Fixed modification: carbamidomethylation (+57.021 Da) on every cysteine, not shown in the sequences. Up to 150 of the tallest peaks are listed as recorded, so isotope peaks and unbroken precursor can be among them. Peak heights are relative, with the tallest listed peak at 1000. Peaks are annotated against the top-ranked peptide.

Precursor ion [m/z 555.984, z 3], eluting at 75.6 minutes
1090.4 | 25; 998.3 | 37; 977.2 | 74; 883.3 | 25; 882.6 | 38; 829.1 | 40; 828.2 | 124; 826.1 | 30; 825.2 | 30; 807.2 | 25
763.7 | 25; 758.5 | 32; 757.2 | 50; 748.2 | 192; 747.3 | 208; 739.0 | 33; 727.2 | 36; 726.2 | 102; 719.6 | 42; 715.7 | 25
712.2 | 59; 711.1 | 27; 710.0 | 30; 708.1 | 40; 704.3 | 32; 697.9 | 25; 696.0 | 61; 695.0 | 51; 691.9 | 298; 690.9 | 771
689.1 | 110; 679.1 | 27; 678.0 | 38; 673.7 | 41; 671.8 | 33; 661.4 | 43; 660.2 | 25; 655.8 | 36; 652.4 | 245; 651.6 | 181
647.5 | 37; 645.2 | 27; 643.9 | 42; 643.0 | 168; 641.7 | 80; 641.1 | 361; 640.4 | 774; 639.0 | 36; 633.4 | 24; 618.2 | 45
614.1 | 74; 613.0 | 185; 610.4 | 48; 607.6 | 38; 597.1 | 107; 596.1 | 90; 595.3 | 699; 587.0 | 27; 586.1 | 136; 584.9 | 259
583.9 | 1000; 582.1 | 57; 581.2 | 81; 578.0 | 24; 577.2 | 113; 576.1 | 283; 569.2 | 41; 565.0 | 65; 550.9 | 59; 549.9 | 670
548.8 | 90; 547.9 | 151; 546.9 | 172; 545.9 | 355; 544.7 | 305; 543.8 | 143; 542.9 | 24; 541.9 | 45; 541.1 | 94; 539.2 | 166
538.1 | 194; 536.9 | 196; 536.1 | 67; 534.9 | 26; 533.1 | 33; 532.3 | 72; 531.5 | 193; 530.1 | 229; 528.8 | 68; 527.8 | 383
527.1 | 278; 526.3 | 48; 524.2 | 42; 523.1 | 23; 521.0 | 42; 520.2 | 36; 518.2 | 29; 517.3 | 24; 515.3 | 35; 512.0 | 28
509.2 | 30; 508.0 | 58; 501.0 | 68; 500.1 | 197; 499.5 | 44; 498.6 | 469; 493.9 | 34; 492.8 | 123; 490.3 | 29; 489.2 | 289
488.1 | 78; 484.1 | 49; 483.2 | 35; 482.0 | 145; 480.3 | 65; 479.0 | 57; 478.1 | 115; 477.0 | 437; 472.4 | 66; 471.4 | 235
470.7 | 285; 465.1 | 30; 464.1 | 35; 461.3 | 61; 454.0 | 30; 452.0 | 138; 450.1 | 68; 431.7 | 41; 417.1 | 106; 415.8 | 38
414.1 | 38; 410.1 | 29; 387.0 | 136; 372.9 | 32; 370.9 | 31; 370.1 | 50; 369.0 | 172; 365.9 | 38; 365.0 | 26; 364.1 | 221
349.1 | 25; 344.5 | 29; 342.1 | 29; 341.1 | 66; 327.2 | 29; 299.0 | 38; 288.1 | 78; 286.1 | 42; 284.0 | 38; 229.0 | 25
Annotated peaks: 364.1 -> y3 +GCK, 477.0 -> y4 +L, 576.1 -> y5 +V, 689.1 -> y6 +I, 470.7 -> y8++ +NH, 527.1 -> y9++ +L, 583.9 -> y10++ +L, 640.4 -> y11++ +I, 690.9 -> y12++ +T, 747.3 -> y13++ +L, 498.6 -> y13+++, 286.1 -> b3 +GDL, 387.0 -> b4 +T, 500.1 -> b5 +I, 613.0 -> b6 +L, 726.2 -> b7 +L, 489.2 -> b9++ +NH, 545.9 -> b10++ +I, 595.3 -> b11++ +V, 651.6 -> b12++ +L, 369.0 -> b4-H2O, 482.0 -> b5-H2O, 536.9 -> b10-H2O++ or y14+++, 549.9 -> precursor-H2O+++, 365.0 -> y3 iso1, 370.1 -> b4-H2O iso1, 478.1 -> y4 iso1, 483.2 -> b5-H2O iso1, 501.0 -> b5 iso1, 577.2 -> y5 iso1, 614.1 -> b6 iso1, 727.2 -> b7 iso1
Peptide: GDLTILLNHIVLGCK, 99%
Modifications: only the fixed ones | Chemical formula: C74H128N20O21S | Backbone bonds with an ion: 10 of 14 | Residues the ladder does not order: G1-D2, N8-H9, G13-K15

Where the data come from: Peptides were generated by digestion with trypsin. Fragmentation used: CID. Fragment masses are of low resolution, good to about 0.5 m/z.